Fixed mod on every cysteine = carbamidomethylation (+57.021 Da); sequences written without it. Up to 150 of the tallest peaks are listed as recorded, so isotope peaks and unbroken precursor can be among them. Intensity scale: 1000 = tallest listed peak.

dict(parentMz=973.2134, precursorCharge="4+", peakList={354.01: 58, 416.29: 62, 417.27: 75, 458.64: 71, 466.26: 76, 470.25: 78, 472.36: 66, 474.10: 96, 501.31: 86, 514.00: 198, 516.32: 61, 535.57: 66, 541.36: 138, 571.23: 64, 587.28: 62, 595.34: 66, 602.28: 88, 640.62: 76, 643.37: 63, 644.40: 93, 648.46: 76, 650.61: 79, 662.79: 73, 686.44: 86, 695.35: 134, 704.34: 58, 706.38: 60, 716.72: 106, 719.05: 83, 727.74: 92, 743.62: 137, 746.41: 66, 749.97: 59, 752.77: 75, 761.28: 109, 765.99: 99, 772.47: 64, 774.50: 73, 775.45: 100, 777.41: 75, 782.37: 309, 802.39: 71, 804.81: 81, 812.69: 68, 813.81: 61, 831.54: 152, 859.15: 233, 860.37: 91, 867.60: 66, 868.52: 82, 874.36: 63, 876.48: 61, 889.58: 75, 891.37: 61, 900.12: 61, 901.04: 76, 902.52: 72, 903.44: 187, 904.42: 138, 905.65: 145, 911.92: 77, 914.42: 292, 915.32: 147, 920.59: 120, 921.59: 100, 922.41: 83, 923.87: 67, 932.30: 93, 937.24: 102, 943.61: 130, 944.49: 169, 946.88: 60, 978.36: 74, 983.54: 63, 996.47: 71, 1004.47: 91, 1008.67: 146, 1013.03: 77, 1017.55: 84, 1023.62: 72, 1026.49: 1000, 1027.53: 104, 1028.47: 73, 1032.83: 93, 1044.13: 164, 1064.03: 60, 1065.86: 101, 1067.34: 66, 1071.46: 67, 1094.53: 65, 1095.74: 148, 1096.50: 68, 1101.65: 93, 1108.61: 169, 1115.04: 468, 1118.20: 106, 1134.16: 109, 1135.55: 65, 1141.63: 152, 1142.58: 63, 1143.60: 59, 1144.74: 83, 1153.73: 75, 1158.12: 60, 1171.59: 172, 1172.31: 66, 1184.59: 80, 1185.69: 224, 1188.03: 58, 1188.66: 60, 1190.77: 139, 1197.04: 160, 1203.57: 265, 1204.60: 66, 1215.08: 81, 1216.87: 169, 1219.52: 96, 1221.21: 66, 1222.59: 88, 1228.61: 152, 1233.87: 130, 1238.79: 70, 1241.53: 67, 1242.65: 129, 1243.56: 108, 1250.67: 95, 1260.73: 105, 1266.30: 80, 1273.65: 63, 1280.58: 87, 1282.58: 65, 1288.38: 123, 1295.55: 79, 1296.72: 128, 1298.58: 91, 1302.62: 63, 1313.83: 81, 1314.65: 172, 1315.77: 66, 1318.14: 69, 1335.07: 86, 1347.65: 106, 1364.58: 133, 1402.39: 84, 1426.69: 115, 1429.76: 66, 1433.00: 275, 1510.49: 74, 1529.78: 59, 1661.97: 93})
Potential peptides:
#1 NDPFTSDPFTKNPSLPSKLDPFESSDPFSSSSISSK (0.90)
Calculated mass: 3888.8218 Da
Bond coverage: 15 of 35
Precursor neutral mass: 3888.824 Da
Order not shown by the fragments: N1-F4, T5-D7, F9-K11, P13-S14, P16-L19, P21-E23, P27-F28, S30-K36
Identified fragments: 695.35: y7 | 782.37: y8 | 1026.49: y10 | 514.00: y10 2+ | 1141.63: y11 | 1228.61: y12 | 1115.04: y21 2+ | 1171.59: y22 2+ | 474.10: b4 | 777.41: b7 | 874.36: b8 | 1250.67: b11 | 1364.58: b12 | 1661.97: b15 | 831.54: b15 2+ | 1044.13: b19 2+ | 1101.65: b20 2+ | 1288.38: b23 2+ | 1433.00: b26 2+ | 416.29: y4-H2O | 417.27: y4-NH3 | 1298.58: y13-NH3 | 1004.47: b9-NH3 | 1347.65: b12-NH3 | 1027.53: y10 iso1 | 1142.58: y11 iso1

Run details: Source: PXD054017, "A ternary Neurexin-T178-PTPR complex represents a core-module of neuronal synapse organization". Species listed for the study: Mus musculus and Rattus norvegicus. Sample conditions: material: brain membrane fraction; treatment: affinity purification with anti-NRX1A; method: Orbitrap Elite, CID top10. Digest: trypsin. Fragment tolerance: 0.5 m/z.